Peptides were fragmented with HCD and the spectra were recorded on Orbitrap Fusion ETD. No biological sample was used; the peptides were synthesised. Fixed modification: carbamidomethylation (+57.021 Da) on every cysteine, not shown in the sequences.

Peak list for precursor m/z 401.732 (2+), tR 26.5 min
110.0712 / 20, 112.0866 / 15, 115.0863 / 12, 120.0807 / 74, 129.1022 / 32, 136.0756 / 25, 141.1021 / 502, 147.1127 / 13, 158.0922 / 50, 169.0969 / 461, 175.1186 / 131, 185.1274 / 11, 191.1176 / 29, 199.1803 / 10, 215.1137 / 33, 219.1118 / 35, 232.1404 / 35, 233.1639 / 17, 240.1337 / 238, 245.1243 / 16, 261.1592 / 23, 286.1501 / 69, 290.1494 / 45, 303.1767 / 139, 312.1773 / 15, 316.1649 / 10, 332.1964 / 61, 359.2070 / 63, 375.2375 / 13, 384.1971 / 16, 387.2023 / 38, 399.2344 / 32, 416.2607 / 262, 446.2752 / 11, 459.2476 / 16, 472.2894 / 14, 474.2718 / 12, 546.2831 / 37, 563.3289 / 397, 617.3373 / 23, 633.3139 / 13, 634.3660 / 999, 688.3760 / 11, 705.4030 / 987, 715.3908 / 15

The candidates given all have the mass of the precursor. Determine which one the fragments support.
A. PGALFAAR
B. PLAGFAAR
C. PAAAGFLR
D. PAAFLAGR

PAAFLAGR, choice D.

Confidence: high
Assigned peaks: immonium R-NH3 = 112.0866 | immonium F = 120.0807 | a2 = 141.1021 | y1-NH3 = 158.0922 | b2 = 169.0969 | y1 = 175.1186 | internal-LA = 185.1274 | internal-AF-CO = 191.1176 | y2-NH3 = 215.1137 | internal-AF = 219.1118 | y2 = 232.1404 | internal-FL-CO = 233.1639 | b3 = 240.1337 | internal-FL = 261.1592 | y3-NH3 = 286.1501 | internal-AAF = 290.1494 | y3 = 303.1767 | internal-AFL = 332.1964 | a4 = 359.2070 | b4 = 387.2023 | y4-NH3 = 399.2344 | y4 = 416.2607 | y5 = 563.3289 | y6-NH3 = 617.3373 | y6 = 634.3660 | y7-NH3 = 688.3760 | y7 = 705.4030